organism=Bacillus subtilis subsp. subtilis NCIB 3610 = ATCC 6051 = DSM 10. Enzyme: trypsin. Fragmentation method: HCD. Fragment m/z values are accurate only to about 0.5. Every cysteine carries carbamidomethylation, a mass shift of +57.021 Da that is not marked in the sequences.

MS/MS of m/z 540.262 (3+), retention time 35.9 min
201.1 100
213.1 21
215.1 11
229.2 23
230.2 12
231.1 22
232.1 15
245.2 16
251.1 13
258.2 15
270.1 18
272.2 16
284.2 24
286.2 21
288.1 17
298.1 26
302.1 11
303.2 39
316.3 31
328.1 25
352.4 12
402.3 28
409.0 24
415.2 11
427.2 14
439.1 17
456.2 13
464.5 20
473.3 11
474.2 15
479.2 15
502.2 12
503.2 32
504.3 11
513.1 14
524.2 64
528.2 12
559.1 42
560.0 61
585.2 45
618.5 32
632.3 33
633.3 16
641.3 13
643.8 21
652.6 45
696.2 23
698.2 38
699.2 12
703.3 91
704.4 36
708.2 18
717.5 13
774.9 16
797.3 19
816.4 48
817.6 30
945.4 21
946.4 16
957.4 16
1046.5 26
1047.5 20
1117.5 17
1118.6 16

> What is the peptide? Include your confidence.
ADEWATEIAEAEKR [0.99]

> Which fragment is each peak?
286.2,y2-NH3
288.1,a3
298.1,b3-H2O
303.2,y2
316.3,b3 or y8+++
352.4,y6++
402.3,b7++
409.0,y7++
415.2,y3-NH3
473.3,y8++
474.2,a4
502.2,b4
503.2,y4
504.3,y4 M+1
524.2,y9++
559.1,y10++ or b10++
585.2,b11-H2O++
632.3,y5
633.3,y5 M+1
652.6,y11++
703.3,y6
704.4,y6 M+1
816.4,y7
817.6,y7 M+1
945.4,y8
1046.5,y9
1047.5,y9 M+1
1117.5,y10

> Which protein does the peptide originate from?
Probable D-serine dehydratase (dsdA, P54555), residues 41 to 54.

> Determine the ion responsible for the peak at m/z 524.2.
The m/z 524.2 peak is y9++, meaning the last 9 residues (TEIAEAEKR), charge 2+.

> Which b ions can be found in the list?
b4 and b7.